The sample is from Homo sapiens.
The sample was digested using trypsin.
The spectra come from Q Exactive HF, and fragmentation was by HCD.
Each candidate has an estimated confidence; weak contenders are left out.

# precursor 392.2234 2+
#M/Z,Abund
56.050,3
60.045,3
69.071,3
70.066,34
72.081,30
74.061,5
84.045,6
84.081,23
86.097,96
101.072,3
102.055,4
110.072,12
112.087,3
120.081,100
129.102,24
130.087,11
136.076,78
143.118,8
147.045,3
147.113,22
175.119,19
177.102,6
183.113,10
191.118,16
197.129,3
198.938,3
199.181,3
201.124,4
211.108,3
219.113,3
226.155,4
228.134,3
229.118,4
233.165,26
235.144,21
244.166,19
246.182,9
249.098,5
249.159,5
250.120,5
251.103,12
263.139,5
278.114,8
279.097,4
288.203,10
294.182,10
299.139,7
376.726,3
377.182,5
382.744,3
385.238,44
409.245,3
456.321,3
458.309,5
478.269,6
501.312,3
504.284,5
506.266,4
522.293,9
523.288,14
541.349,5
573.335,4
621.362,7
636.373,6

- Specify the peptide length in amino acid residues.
  Residues: 7.

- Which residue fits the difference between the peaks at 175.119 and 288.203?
  A gap of 113.084 fits leucine or isoleucine (L/I), residue mass 113.084.

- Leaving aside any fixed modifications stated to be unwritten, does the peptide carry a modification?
  Yes. Modification list: cyclisation to pyroglutamate on the N-terminus.

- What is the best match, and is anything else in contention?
  (pyro)-QVDGLIR [95%]

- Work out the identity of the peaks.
  y(1) = 175.119, y(2) = 288.203, y(4) = 458.309, y(5) = 573.335, b(2) = 211.108, a(1) = 84.045, a(2) = 183.113, imm V = 72.081, imm L/I = 86.097, imm Q = 101.072, imm R-NH3 = 112.087

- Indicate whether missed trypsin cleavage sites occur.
  No site was missed.

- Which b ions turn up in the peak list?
  b2.

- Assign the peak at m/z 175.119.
  m/z 175.119 is labelled y(1), which refers to the last residue (R), charge 1+.